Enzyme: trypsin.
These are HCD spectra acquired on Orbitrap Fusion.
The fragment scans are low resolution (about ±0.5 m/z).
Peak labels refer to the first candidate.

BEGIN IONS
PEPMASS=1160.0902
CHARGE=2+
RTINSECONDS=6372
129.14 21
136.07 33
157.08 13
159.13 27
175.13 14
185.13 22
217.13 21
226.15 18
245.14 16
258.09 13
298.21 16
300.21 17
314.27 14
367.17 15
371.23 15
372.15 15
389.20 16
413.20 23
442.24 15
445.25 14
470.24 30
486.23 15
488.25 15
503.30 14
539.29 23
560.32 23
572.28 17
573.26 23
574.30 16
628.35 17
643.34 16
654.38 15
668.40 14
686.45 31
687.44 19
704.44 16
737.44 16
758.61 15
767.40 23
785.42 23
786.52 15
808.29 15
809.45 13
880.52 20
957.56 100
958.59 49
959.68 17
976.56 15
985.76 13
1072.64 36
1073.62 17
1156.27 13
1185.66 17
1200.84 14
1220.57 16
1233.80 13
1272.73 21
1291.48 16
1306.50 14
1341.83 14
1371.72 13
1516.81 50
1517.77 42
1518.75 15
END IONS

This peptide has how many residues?
It has 22 residues.

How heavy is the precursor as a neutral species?
2318.166 Da; that is (m/z − 1.00728) times 2.

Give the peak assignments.
129.14 y1-H2O; 159.13 W immonium; 217.13 a2; 245.14 b2; 371.23 b4-H2O; 389.20 b4; 470.24 b5-H2O; 486.23 y4-NH3; 488.25 b5; 503.30 y4; 628.35 y6-NH3; 686.45 b7-H2O; 704.44 b7; 785.42 b8-H2O; 786.52 b8-H2O M+1; 957.56 y9; 958.59 y9 M+1; 1072.64 y10; 1073.62 y10 M+1; 1185.66 y11; 1272.73 y12; 1516.81 y14; 1517.77 y14 M+1

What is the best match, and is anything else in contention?
MLGSVESVPFSLDPNTAAGWLK - confident, 99%

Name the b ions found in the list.
b2, b4, b5 and b7.

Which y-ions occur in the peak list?
y4, y9, y10, y11, y12 and y14.

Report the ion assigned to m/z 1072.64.
The identity of the m/z 1072.64 peak is y10: the last 10 residues (DPNTAAGWLK), charge 1+.

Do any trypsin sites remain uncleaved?
Zero.